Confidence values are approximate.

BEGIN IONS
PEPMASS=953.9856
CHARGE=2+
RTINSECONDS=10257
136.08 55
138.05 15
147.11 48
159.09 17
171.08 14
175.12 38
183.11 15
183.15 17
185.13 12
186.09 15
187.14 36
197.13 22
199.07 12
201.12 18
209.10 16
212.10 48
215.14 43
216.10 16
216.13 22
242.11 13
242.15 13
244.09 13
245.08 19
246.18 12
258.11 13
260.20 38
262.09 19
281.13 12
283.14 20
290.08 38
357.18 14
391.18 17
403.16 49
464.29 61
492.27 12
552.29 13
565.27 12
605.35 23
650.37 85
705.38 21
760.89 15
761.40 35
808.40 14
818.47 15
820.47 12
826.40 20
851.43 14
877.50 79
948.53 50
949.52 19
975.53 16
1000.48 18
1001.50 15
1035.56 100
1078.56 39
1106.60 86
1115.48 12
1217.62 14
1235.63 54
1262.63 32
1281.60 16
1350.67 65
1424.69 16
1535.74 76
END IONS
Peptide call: ITR[+0.9840]GQDEASAGGIWGFIK
Confidence: 99%
Elemental formula: C85H131N23O27
Calculated mass: 1905.9585 Da
Backbone bonds with an ion: 13 of 17
From protein: Protein PRRC1 (PRRC1, Q96M27)
Measured neutral mass: 1905.957 Da
Peak assignments: 1035.56 = y10, 1106.60 = y11, 650.37 = y5, 877.50 = y8, 1535.74 = y15, 1350.67 = y13, 464.29 = y4, 1235.63 = y12, 948.53 = y9, 147.11 = y1, 215.14 = b2, 260.20 = y2, 187.14 = a2, 197.13 = b2-H2O, 245.08 = internal DE, 391.18 = internal WGF, 159.09 = imm. W, 216.10 = internal SAG, 186.09 = internal GQ, 1217.62 = y12-H2O, 244.09 = internal QD, 820.47 = y7

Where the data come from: Organism(s): Homo sapiens. Biopsies homogenized in sodium deoxycholate buffer, filter-aided trypsin digestion, ethyl acetate phase inversion cleanup; nanoLC on 50 cm C18 column, 225 min gradient, Q Exactive Plus positive mode DDA top12; technical triplicates. Sample details: material: colon mucosa biopsy; clinical group: rheumatoid arthritis, gastrointestinal healthy; method: label-free LC-MS/MS, Q Exactive Plus, positive DDA. Enzymatic digestion was performed using trypsin. Fragmented using HCD.